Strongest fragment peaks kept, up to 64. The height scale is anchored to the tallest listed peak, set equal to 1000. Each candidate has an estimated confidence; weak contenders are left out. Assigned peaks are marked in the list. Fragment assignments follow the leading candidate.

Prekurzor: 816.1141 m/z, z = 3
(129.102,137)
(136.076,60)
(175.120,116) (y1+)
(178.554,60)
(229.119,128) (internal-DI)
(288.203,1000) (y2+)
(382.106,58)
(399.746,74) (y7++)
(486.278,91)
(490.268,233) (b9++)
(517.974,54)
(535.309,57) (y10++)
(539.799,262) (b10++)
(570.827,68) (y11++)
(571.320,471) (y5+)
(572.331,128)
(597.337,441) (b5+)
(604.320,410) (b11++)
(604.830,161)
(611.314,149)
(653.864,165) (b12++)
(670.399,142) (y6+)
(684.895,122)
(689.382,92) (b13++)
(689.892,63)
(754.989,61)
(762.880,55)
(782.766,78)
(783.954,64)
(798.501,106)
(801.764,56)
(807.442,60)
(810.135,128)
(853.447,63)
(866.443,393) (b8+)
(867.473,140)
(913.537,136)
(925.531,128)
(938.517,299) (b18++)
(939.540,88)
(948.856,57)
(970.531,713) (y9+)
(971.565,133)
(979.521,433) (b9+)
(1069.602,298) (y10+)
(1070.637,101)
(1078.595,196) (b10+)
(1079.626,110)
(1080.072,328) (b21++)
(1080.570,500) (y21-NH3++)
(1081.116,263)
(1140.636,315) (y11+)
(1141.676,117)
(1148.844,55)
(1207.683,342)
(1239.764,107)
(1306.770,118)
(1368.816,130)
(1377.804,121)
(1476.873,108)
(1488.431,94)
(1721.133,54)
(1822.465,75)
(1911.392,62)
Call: (ac)-ARDIVPGDIVEVAVGDKVPADIR - 50%; alternatively (ac)-ARDIVPGDIVEVAVGDKVPADLR - 50%
Leucine and isoleucine cannot be told apart here.
Precursor neutral mass: 2445.320 Da

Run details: Organism(s): Homo sapiens. The peptides result from digestion with trypsin. Peptides were fragmented with HCD.